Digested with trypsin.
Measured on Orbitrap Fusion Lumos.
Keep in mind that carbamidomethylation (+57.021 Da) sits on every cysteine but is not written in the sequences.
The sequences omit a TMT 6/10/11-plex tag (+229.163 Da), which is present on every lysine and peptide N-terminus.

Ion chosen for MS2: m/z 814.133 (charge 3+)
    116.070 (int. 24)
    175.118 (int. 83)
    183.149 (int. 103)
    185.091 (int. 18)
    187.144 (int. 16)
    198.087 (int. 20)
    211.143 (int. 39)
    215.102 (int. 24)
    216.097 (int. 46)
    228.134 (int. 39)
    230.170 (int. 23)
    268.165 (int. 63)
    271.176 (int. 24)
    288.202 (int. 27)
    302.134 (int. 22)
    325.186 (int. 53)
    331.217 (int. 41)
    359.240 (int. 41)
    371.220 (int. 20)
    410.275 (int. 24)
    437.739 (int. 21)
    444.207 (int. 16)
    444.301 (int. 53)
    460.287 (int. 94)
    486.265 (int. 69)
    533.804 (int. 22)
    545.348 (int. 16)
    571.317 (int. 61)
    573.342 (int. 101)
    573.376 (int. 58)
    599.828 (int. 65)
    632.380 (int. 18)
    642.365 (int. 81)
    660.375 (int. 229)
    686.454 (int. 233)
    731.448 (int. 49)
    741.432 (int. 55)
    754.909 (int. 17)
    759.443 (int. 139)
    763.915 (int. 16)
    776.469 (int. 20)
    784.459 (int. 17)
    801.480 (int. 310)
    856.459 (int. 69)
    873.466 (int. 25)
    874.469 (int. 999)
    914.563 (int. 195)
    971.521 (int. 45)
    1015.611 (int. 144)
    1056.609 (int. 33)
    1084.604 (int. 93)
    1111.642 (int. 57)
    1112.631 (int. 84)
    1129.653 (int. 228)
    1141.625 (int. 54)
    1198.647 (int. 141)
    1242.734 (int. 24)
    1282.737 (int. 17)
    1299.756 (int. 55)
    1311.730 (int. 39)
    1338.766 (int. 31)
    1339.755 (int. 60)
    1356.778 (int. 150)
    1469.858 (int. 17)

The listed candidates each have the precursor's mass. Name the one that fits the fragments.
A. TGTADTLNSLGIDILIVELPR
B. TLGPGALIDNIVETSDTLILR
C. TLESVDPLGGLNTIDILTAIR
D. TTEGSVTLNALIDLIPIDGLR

Best fit: C
b and y ion matches: 3 for A, 4 for B, 25 for C and 4 for D.

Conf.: 0.99
Labelled peaks:
b6	874.47
y7	801.48
y6	686.45
b4	660.38
y10	1129.65
y8	914.56
y13	1356.78
y9	1015.61
b10	1198.65
b5	759.44
internal-PL-CO	183.15
b3	573.34
y4	460.29
b8	1084.60
y10-NH3	1112.63
y1	175.12
b4-H2O	642.37
b6-H2O	856.46
internal-PLG	268.17
y13-NH3	1339.76
y5	573.38
y10-H2O	1111.64
b5-H2O	741.43
y12	1299.76
b9	1141.63
internal-PLGG	325.19
b2	444.30
a5	731.45
internal-NT	216.10
b7	971.52
y3	359.24
b1	331.22
internal-LN	228.13
internal-PL	211.14
b11	1311.73
a8	1056.61
y13-H2O	1338.77
y2	288.20
y11	1242.73
internal-VD	215.10
y2-NH3	271.18
whole tag	230.17
internal-SVD	302.13
internal-NT-H2O	198.09
a4	632.38
y14	1469.86
y7-NH3	784.46
y12-NH3	1282.74
a3	545.35
internal-NTID	444.21